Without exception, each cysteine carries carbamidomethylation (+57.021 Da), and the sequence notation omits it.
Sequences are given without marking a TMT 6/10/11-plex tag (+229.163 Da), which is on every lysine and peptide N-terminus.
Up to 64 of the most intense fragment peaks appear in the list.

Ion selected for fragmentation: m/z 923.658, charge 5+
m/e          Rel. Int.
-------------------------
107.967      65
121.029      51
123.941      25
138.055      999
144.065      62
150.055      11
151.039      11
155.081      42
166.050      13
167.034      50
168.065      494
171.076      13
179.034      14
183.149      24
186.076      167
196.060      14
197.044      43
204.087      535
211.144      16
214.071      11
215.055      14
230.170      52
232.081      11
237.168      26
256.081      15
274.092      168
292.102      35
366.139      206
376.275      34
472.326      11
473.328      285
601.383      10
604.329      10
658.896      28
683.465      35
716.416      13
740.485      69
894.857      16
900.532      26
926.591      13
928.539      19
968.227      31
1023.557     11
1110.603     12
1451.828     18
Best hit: unknown
Observed mass: 4613.254 Da

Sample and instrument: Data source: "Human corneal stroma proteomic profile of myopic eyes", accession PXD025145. Sample from Homo sapiens. Cross-sectional case-control study comparing the corneal stroma proteome of eyes with low versus high myopia, using lenticules removed during small incision lenticule extraction surgery. Nine eyes per group were pooled into three mixtures per group, labelled with TMT and analysed together in one multiplex split into fractions; key proteins were validated by PRM. Experimental condition: run type: fraction series; material: corneal stroma tissue (surgical lenticule); clinical group: myopia; tmt channels: low myopia (3 pools) and high myopia (3 pools); fraction: fraction 11. Protein cleavage by trypsin. Recorded with HCD fragmentation (instrument: Q Exactive).